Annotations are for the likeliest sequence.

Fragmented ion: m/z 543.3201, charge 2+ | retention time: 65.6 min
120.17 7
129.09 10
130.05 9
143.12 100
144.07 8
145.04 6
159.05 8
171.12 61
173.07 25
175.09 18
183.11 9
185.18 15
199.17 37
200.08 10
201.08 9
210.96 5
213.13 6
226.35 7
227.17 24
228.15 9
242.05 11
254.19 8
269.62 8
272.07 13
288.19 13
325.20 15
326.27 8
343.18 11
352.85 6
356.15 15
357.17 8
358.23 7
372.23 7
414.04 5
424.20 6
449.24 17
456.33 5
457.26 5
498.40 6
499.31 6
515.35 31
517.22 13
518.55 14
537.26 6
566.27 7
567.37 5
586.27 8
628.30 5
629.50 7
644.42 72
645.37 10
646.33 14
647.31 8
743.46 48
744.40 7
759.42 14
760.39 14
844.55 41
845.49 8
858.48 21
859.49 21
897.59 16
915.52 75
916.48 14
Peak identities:
175.09	y1
288.19	y2
515.35	y4
644.42	y5
743.46	y6
372.23	y6++
844.55	y7
915.52	y8
171.12	b2
242.05	b3
343.18	b4
498.40	y4-NH3
325.20	b4-H2O
424.20	b5-H2O
143.12	a2
645.37	y5 M+1
744.40	y6 M+1
845.49	y7 M+1
916.48	y8 M+1
Sequence: AVATVENLLR
Match probability: 99%
PTMs: none | Chemical formula: C47H84N14O15 | Monoisotopic mass: 1084.6241 Da | Mass error: +1.5 ppm | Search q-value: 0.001 | From protein: Ribosomal RNA small subunit methyltransferase G (rsmG, A0A7Y7QVA5) | Position in protein: 138-147

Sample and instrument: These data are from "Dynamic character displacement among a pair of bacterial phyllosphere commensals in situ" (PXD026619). Species listed for the study: Rhizobium sp. Leaf68 and Sphingomonas sp. Leaf257. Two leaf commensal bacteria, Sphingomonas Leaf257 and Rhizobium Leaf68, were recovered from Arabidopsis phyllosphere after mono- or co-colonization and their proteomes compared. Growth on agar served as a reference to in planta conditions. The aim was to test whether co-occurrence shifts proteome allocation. Cell pellets lysed in urea with sonication, reduced, alkylated, trypsin digested, C18 desalted; analysed by nanoUPLC on Orbitrap Fusion Tribrid, 3% ACN/0.1% FA resolubilization. Protease used: trypsin. Peptides were fragmented with HCD and the spectra were recorded on Orbitrap Fusion. Expect fragment mass errors of up to 0.5 m/z.